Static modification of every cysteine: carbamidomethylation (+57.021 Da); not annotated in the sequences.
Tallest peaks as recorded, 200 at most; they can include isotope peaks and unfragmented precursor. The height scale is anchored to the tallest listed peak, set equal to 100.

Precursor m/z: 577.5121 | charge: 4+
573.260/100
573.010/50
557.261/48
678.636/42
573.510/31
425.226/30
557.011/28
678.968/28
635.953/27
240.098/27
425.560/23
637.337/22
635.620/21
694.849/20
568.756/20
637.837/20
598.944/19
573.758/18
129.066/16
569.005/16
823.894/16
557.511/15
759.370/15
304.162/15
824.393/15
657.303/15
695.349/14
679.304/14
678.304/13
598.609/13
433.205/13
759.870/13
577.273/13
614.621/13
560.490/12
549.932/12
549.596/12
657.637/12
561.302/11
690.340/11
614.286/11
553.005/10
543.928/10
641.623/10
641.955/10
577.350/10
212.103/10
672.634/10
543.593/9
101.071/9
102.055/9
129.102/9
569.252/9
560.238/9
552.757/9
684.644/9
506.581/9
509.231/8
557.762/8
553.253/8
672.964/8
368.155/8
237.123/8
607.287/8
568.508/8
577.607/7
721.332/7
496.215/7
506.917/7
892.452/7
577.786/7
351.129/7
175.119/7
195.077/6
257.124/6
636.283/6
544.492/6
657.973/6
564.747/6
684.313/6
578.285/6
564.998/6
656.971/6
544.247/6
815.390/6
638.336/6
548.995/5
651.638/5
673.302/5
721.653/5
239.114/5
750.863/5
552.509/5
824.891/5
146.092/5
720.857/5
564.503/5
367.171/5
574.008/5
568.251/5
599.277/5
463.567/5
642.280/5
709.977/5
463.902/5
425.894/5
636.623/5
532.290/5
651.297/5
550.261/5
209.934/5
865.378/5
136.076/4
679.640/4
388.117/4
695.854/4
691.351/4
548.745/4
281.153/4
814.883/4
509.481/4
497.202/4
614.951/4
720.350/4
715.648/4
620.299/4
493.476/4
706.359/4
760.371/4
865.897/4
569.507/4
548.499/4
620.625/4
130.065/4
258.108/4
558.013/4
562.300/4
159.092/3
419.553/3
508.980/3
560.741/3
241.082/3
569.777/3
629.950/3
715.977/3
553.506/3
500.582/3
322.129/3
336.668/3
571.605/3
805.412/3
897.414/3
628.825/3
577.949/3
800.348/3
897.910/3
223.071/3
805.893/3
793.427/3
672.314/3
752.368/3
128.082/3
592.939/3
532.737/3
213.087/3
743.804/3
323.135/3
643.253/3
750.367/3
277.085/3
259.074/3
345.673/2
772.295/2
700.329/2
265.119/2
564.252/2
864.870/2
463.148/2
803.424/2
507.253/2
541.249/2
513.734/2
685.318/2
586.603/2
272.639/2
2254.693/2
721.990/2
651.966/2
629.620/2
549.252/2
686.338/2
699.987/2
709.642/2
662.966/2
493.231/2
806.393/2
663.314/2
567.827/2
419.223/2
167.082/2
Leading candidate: QQQEM[Oxidation]EEDQRWLEKEER - confident
Monoisotopic mass: 2306.0233 Da
Matched intensity: 47%
Backbone bonds with an ion: 13 of 16
From protein: Focal adhesion kinase 1 (PTK2, Q05397)
Residues whose order the peaks leave open: Q9-W11
Annotated peaks: 101.071 (a1), 102.055 (imm(E)), 159.092 (imm(W)), 175.119 (y1), 239.114 (b2-H2O), 240.098 (b2-NH3), 257.124 (b2), 258.108 (int. QE), 259.074 (int. EM[Oxidation]-H2O), 272.639 (y4-NH3++), 277.085 (int. EM[Oxidation]), 281.153 (y4++), 304.162 (y2), 336.668 (y5-H2O++), 345.673 (y5++), 367.171 (b3-H2O), 368.155 (b3-NH3), 425.226 (y9+++), 425.560 (y9+++ iso1), 425.894 (y9+++ iso2), 433.205 (y3), 463.567 (y10+++), 463.902 (y10+++ iso1), 496.215 (b4-H2O), 497.202 (b4-NH3), 506.581 (y11+++), 506.917 (y11+++ iso1), 507.253 (y11+++ iso2), 549.596 (y12+++), 549.932 (y12+++ iso1), 550.261 (y12+++ iso2), 561.302 (y4), 562.300 (y4 iso1), 573.010 (p-H2O++++), 573.260 (p-NH3++++), 573.510 (p-NH3++++ iso1), 573.758 (p-NH3++++ iso2), 574.008 (p-NH3++++ iso3), 598.609 (y13+++), 598.944 (y13+++ iso1), 599.277 (y13+++ iso2), 628.825 (y9-NH3++), 637.337 (y9++), 637.837 (y9++ iso1), 638.336 (y9++ iso2), 641.623 (y14+++), 641.955 (y14+++ iso1), 643.253 (b5-H2O), 684.313 (y15+++), 684.644 (y15+++ iso1), 686.338 (y10-NH3++), 690.340 (y5), 694.849 (y10++), 695.349 (y10++ iso1), 695.854 (y10++ iso2), 743.804 (b11-H2O++), 750.367 (y11-H2O++), 750.863 (y11-NH3++), 759.370 (y11++), 759.870 (y11++ iso1), 760.371 (y11++ iso2), 772.295 (b6-H2O), 800.348 (b12-H2O++), 803.424 (y6), 814.883 (y12-H2O++), 815.390 (y12-H2O++ iso1), 823.894 (y12++), 824.393 (y12++ iso1), 824.891 (y12++ iso2), 864.870 (b13-H2O++), 865.378 (b13-H2O++ iso1), 897.414 (y13++), 897.910 (y13++ iso1)

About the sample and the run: The sample was obtained from Homo sapiens. Sample details: material: cultured breast cancer cells. Digest: trypsin. How were the ions fragmented? By HCD.